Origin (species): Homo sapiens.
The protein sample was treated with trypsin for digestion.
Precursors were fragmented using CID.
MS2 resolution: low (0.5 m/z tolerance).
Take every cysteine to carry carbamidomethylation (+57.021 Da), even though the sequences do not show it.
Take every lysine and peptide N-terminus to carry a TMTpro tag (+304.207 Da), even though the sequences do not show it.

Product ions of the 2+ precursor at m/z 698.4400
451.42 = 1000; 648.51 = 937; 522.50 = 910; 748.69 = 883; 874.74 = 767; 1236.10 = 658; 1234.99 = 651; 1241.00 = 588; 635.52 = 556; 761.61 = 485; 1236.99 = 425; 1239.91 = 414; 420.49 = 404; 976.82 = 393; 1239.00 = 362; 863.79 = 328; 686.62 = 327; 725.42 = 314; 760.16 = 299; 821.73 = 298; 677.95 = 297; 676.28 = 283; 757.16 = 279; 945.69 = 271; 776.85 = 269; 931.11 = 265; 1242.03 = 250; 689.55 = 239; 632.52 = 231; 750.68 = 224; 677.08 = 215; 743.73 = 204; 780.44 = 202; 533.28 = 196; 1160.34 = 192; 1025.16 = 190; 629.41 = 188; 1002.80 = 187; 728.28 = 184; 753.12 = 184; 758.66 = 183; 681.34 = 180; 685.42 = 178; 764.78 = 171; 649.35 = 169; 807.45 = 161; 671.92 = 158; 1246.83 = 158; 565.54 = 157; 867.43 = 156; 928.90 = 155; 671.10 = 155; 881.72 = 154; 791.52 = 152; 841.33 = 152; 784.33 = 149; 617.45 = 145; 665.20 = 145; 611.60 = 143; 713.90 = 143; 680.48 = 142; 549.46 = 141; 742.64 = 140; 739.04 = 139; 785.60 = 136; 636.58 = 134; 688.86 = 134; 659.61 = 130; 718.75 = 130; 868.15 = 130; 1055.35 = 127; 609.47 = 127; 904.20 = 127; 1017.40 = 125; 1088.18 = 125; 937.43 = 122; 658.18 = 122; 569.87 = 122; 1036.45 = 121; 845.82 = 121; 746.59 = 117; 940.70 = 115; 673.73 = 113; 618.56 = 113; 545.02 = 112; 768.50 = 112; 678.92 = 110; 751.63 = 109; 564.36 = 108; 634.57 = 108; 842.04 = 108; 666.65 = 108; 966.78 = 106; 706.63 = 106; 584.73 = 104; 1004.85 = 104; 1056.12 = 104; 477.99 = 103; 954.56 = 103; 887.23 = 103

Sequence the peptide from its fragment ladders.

With a charge of 2+, the precursor at m/z 698.4400 amounts to 1394.865 Da as a neutral molecule.

y ions in order from the C-terminus, measured from water plus a proton (19.018):
y1 451.42: +432.40 = K(+304.21)
y2 522.50: +71.08 = A
y3 635.52: +113.02 = L/I
y4 748.69: +113.17 = L/I
y5 863.79: +115.10 = D
y6 976.82: +113.03 = L/I
The gap from the last y ion to the whole peptide (MH+) is 419.05, which corresponds to D with the terminal +304.21

Here is the b series, read from the N-terminus and starting from a proton (1.007):
b1 420.49: +419.48 = D with the terminal +304.21
b3 648.51: +228.02 = a gap that fits D + L/I, or E + V, or M + P, or N + N (order open)
b4 761.61: +113.10 = L/I
b5 874.74: +113.13 = L/I
b6 945.69: +70.95 = A
Taking water and the last b ion from MH+ leaves 432.17 = K(+304.21)

DIDLLAK, calculated mass 1394.863 Da, is the peptide that was matched. Telling L from I takes more than these masses.

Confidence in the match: very high
Peak annotations:
420.49	b1
451.42	y1
522.50	y2
635.52	y3
636.58	y3 isotope
648.51	b3
649.35	b3 isotope
689.55	prec-H2O++
748.69	y4
761.61	b4
863.79	y5
874.74	b5
945.69	b6
976.82	y6